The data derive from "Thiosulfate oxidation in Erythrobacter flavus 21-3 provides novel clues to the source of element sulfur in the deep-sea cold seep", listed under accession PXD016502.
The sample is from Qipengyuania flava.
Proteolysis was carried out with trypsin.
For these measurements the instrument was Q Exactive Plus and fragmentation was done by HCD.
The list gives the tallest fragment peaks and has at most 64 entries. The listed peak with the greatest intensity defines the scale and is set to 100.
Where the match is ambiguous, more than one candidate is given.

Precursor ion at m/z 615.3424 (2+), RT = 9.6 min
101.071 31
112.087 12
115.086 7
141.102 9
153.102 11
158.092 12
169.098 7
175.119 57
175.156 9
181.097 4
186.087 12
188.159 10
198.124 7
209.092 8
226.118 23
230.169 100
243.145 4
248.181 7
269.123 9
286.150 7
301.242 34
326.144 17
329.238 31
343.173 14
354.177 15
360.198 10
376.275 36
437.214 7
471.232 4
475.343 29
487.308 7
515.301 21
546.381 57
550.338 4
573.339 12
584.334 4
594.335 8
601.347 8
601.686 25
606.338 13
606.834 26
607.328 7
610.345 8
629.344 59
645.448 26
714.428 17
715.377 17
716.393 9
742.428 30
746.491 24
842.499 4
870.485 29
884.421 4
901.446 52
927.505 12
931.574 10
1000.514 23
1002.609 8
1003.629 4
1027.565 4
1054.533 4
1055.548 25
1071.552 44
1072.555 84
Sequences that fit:
* (+229.16)-VGENIQGQR: secure, 99%
Molecular formula: C48[13C]4H89N16[15N]O17; Precursor error: -2.0 ppm; Explained intensity: 49%; Cleavages seen: 7 of 8; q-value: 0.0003; Neutral mass: 1228.670 Da; Order not fixed by the main ion series: G2-E3
Identified fragments:
101.071 31 Imm-Q
112.087 12 Imm-R-NH3
115.086 7 unknown
141.102 9 unknown
153.102 11 unknown
158.092 12 y1-NH3+
169.098 7 unknown
175.119 57 y1+
175.156 9 unknown
181.097 4 unknown
186.087 12 unknown
188.159 10 unknown
198.124 7 unknown
209.092 8 unknown
226.118 23 unknown
230.169 100 intact tag
243.145 4 unknown
248.181 7 unknown
269.123 9 unknown
286.150 7 y2-NH3+
301.242 34 a1+
326.144 17 unknown
329.238 31 b1+
343.173 14 y3-NH3+
354.177 15 unknown
360.198 10 y3+
376.275 36 unknown
437.214 7 unknown
471.232 4 y4-NH3+
475.343 29 unknown
487.308 7 a3+
515.301 21 b3+
546.381 57 unknown
550.338 4 unknown
573.339 12 unknown
584.334 4 unknown
594.335 8 unknown
601.347 8 a4+
601.686 25 unknown
606.338 13 parent-H2O++
606.834 26 parent-NH3++
607.328 7 unknown
610.345 8 unknown
629.344 59 b4+
645.448 26 unknown
714.428 17 a5+
715.377 17 y6+
716.393 9 unknown
742.428 30 b5+
746.491 24 unknown
842.499 4 unknown
870.485 29 b6+
884.421 4 y8-NH3+
901.446 52 y8+
927.505 12 b7+
931.574 10 unknown
1000.514 23 unknown
1002.609 8 unknown
1003.629 4 unknown
1027.565 4 unknown
1054.533 4 unknown
1055.548 25 unknown
1071.552 44 unknown
1072.555 84 unknown